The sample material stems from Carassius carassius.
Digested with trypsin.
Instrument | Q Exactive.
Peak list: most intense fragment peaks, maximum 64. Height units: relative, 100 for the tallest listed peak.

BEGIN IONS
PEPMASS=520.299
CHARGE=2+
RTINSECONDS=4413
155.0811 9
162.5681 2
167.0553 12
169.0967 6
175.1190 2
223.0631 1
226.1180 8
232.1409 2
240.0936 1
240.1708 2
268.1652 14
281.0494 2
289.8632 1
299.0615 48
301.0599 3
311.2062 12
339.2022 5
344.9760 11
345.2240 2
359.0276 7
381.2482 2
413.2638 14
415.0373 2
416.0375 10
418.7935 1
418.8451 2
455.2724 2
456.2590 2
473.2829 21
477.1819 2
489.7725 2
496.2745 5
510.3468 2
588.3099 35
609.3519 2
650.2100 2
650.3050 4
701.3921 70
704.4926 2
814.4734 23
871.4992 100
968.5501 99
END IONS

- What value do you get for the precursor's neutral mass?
  From (m/z − 1.00728) × 2 we get 1038.583 Da.

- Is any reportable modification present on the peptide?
  The answer is no.

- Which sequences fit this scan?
  1. APGLLDQIGR (99%)

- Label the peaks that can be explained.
  - y1, 175.1190
- y2, 232.1409
- y3, 345.2240
- y4, 473.2829
- y5, 588.3099
- y6, 701.3921
- y7, 814.4734
- y8, 871.4992
- y9, 968.5501
- b2, 169.0967
- b3, 226.1180
- b4, 339.2022
- y4-H2O, 455.2724
- y4-NH3, 456.2590
- a4, 311.2062
- internal PG, 155.0811
- internal PGL, 268.1652
- internal PGLL, 381.2482
- internal PGLLD, 496.2745

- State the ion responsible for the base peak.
  The peak at m/z 871.4992 comes from y8, that is, the last 8 residues (GLLDQIGR), charge 1+.

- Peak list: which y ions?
  y1, y2, y3, y4, y5, y6, y7, y8 and y9.

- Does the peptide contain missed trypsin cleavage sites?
  Missed sites: 0.

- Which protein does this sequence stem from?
  Myelin basic protein (LOC113062336, A0A6P6LTU6, Carassius auratus), residues 20 to 29.